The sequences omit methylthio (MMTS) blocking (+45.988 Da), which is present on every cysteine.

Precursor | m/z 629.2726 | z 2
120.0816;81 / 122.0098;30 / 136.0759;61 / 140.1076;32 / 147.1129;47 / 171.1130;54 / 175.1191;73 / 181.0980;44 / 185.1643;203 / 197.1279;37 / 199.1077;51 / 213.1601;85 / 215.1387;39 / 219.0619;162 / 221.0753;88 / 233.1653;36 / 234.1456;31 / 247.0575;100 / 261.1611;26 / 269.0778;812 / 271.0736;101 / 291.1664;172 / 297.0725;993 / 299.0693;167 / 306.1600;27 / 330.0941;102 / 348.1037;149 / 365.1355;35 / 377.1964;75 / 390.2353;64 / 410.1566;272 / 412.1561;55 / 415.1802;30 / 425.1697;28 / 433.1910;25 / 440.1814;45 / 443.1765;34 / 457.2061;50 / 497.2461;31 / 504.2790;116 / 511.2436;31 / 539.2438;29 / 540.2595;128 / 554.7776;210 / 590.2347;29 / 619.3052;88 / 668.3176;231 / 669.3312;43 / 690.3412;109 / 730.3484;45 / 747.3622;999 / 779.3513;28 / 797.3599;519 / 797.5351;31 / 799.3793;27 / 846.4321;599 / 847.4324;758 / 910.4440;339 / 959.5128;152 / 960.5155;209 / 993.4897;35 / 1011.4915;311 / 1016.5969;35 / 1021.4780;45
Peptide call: CPTLEQYAMR [0.99]
Mods: only the fixed ones
Calculated mass: 1256.5352 Da
Precursor error: -3.6 ppm
Cleavages seen: 9 of 9
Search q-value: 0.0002
Organism: Rattus norvegicus
Precursor neutral mass: 1256.531 Da
Order not fixed by the main ion series: none
Peak labels: 797.36 y6, 910.44 y7, 1011.49 y8, 668.32 y5, 554.78 y9²⁺, 219.06 a2, 348.10 b3, 540.26 y4, 330.09 b3-H2O, 247.06 b2, 377.20 y3, 175.12 y1, 136.08 immonium Y, 993.49 y8-H2O, 443.18 b4-H2O, 497.25 y8-H2O²⁺, 122.01 a1, 590.23 b5, 779.35 y6-H2O, 306.16 y2
Probably mixed in: CFIVGADNVGSK, 2+, precursor 628.30. Ions: 147.11 y1, 234.15 y2, 291.17 y3, 297.07 b2, 390.24 y4, 410.16 b3, 504.28 y5, 619.31 y6, 690.34 y7, 747.36 y8, 846.43 y9, 959.51 y10

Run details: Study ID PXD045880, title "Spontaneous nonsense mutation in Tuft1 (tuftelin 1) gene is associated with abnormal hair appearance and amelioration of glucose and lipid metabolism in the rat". Material from Rattus norvegicus was analysed. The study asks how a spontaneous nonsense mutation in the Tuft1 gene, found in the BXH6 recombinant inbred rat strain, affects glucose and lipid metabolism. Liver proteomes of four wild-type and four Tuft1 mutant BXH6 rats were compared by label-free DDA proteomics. Sample details: strain: BXH6 recombinant inbred; material: liver; genotype: Tuft1 nonsense mutant. The enzyme used for digestion was trypsin. Instrument = Orbitrap Exploris 480; fragmentation = HCD.